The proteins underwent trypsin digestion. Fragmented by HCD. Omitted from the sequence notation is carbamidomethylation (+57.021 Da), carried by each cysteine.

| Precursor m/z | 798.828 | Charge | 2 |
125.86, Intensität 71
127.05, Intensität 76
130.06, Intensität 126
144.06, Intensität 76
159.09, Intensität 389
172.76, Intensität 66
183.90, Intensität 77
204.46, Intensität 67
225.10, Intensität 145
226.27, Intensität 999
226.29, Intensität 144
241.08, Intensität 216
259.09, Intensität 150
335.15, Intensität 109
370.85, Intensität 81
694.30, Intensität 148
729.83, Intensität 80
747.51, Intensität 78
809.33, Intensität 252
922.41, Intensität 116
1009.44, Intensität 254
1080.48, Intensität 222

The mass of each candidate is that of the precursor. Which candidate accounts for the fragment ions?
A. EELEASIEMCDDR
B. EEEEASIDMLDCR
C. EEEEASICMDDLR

B, that is, EEEEASIDMLDCR.

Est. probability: 99%
Annotated peaks:
  335.15 y(2)
  694.30 y(5)
  809.33 y(6)
  922.41 y(7)
  1009.44 y(8)
  1080.48 y(9)
  259.09 b(2)
  241.08 b(2)-H2O